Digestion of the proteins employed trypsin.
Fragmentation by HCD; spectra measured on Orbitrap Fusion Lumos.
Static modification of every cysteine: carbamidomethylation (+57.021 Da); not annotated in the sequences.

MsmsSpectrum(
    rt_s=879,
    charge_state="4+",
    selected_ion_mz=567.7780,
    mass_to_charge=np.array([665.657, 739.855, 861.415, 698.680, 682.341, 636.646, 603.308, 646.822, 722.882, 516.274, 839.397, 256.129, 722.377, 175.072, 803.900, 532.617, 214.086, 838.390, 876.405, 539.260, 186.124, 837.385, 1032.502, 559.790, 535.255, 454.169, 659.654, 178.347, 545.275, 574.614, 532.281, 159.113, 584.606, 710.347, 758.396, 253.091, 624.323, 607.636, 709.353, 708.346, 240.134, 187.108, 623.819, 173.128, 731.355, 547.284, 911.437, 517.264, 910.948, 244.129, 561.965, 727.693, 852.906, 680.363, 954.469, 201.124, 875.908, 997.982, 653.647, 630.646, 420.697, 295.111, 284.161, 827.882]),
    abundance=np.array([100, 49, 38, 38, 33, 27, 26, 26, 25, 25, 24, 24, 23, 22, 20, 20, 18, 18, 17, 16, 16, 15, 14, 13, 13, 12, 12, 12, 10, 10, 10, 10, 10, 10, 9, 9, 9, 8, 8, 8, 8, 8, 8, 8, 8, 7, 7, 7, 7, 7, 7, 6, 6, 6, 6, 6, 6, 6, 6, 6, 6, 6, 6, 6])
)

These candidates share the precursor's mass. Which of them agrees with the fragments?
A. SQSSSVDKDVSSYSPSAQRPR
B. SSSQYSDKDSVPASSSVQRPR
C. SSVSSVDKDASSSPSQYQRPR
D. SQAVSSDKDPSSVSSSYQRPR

Option C, SSVSSVDKDASSSPSQYQRPR. Counting the matched b and y ions gives 1 for A, 3 for B, 18 for C and 1 for D.

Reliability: 99%
Assignments:
159.113	internal SV-CO
175.072	b2
187.108	internal SV
244.129	internal DK
256.129	b3-H2O
516.274	y8²⁺
559.790	y9²⁺
574.614	y15³⁺
603.308	y10²⁺
607.636	y16³⁺
636.646	y17³⁺
646.822	y11²⁺
665.657	y18³⁺
682.341	y12²⁺
698.680	y19³⁺
727.693	y20³⁺
739.855	y13²⁺
803.900	y14²⁺
852.906	y15-NH3²⁺
861.415	y15²⁺
910.948	y16²⁺
954.469	y17²⁺
997.982	y18²⁺